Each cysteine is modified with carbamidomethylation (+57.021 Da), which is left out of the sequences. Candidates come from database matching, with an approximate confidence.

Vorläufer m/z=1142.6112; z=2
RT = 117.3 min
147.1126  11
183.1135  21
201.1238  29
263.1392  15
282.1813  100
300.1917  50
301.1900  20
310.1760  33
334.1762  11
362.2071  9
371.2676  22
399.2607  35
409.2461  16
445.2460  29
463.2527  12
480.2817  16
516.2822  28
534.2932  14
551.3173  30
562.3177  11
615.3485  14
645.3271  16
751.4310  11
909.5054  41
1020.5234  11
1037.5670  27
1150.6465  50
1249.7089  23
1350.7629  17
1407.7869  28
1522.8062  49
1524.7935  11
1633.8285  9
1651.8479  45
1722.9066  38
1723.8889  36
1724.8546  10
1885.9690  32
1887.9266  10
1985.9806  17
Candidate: VTVVYAEN(+0.98)GTVLQGTTVAAVYK (high)
Precursor mass error: +3.5 ppm
Bond coverage: 18 of 21
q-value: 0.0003
Order not shown by the fragments: V1-T2, G14-T15, T16-V17
Fragment matches: y1 (147.1126), b2-H2O (183.1135), b2 (201.1238), int(VY) (263.1392), b3-H2O (282.1813), b3 (300.1917), y2 (310.1760), int(VYA) (334.1762), int(VVY) (362.2071), a4 (371.2676), b4 (399.2607), y3 (409.2461), y4-NH3 (463.2527), y4 (480.2817), y5-NH3 (534.2932), y5 (551.3173), b5 (562.3177), b6-H2O (615.3485), y7 (751.4310), y9 (909.5054), y10-NH3 (1020.5234), y10 (1037.5670), y11 (1150.6465), y12 (1249.7089), y13 (1350.7629), y14 (1407.7869), y15 (1522.8062), y16-H2O (1633.8285), y16 (1651.8479), y17 (1722.9066), y18 (1885.9690)

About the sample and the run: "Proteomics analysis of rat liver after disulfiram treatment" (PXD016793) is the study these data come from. Sample from Rattus norvegicus. Protease used: trypsin. Spectra from Q Exactive, fragmentation method HCD.